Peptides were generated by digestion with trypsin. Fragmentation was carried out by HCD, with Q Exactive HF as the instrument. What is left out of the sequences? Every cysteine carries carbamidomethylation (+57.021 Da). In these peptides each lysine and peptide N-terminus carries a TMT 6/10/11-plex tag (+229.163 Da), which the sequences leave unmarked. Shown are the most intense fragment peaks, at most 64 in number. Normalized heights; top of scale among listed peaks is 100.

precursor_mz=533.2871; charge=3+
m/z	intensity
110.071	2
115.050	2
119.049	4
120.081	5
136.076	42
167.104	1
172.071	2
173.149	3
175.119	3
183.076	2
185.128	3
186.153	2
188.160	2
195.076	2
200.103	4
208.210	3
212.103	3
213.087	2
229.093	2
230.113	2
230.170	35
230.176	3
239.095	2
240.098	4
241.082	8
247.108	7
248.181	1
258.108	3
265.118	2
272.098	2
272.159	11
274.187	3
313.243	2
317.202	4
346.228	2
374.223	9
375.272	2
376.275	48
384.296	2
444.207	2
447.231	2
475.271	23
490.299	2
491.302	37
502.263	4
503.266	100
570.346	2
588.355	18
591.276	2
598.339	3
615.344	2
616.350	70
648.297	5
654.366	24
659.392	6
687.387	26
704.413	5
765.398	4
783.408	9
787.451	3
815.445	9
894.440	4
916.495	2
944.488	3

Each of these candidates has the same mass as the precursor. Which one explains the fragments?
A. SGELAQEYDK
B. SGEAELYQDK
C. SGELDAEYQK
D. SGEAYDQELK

SGELAQEYDK, option A. Matched b and y ions: 11 for A, 5 for B, 5 for C and 4 for D.

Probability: 99%
Identified fragments:
136.076 → imm. Y
185.128 → internal-LA
200.103 → internal-AQ
230.113 → internal-QE-CO
230.170 → cleaved tag
240.098 → internal-QE-H2O
258.108 → internal-QE
317.202 → b1
346.228 → a2
374.223 → b2
376.275 → y1
447.231 → y5-H2O++
475.271 → a3
491.302 → y2
503.266 → b3
588.355 → a4
598.339 → b4-H2O
616.350 → b4
654.366 → y3
659.392 → a5
687.387 → b5
765.398 → y4-H2O
783.408 → y4
787.451 → a6
815.445 → b6
894.440 → y5-NH3
916.495 → a7
944.488 → b7